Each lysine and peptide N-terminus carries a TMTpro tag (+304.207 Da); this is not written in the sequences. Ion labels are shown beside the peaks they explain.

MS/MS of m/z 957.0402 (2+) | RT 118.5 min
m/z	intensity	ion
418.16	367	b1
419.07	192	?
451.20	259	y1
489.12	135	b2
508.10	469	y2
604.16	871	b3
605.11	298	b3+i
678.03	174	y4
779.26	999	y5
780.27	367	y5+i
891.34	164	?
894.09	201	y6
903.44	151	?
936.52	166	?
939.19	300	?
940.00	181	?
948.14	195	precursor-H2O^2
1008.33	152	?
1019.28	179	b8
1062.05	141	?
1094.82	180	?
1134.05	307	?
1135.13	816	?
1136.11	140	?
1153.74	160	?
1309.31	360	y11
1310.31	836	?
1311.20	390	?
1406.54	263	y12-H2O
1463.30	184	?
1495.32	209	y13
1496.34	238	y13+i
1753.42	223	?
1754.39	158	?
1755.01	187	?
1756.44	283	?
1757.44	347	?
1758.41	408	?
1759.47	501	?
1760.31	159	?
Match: LADGSASLDTGLGK
Match confidence: 0.99
Other contenders: none
Mods: only the fixed ones
Elemental formula: C70[13C]14H143N17[15N]4O28
Calculated monoisotopic mass: 1912.0763 Da
Precursor mass error: -5.4 ppm
Cleavages seen: 8 of 13
Order not fixed by the main ion series: G4-L8, G11-L12

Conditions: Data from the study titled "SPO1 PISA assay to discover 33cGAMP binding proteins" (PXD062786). The origin of the sample is Bacillus phage SPO1. Sample conditions: material: phage-infected cell lysate; extract: soluble protein after heat treatment (PISA); multiplexed conditions: buffer control, 3′3′-cGAMP 200 µM, 3′3′-cGG 200 µM; heat gradient 48–58 °C. The digest was prepared with trypsin. The fragmentation method was CID, and the measurements were made on Orbitrap Eclipse. Low-resolution MS/MS; allow 0.5 m/z on fragment masses.